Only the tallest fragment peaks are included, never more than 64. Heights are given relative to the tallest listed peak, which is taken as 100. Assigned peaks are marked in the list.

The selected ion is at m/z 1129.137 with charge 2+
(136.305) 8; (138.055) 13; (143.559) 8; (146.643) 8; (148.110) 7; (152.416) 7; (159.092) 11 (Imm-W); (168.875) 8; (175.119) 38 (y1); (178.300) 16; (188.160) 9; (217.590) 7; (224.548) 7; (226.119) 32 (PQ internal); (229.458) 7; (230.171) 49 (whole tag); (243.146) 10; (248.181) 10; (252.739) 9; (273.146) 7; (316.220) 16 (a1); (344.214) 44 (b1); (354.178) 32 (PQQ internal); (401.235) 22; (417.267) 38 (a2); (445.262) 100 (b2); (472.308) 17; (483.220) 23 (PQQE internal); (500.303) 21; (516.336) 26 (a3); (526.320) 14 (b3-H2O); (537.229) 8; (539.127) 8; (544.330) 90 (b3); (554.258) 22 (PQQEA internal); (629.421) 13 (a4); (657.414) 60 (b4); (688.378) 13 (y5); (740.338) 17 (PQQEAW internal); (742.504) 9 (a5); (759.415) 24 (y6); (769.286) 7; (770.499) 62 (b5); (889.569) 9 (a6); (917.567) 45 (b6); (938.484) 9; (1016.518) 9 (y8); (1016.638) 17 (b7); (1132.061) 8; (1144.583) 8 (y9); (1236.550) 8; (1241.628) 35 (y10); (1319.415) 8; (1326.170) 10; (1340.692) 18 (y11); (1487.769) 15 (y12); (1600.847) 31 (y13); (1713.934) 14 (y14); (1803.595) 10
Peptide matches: {"[TMT6plex]-NTVILFVPQQEAWVVER": 0.99}
Modified residues: a TMT 6/10/11-plex tag on the N-terminus; Theoretical neutral mass: 2256.2469 Da; Share of listed intensity explained: 77%; Cleavages seen: 12 of 16; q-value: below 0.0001; Protein match: Stomatin-like protein 2, mitochondrial (Stoml2, Q99JB2); Residues: 35-51; Taxon: Mus musculus; Order not fixed by the main ion series: Q10-E11, W13-E16

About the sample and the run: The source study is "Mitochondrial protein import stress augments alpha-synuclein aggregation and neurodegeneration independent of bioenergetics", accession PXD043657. organism=Mus musculus. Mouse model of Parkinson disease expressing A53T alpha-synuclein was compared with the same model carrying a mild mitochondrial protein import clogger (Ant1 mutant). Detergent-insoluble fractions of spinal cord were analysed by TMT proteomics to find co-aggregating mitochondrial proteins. Experimental condition: material: spinal cord, Triton X-100 insoluble fraction; extract: 0.5% Triton X-100 insoluble fraction. The protein sample was treated with trypsin for digestion. Instrument | Orbitrap Fusion Lumos.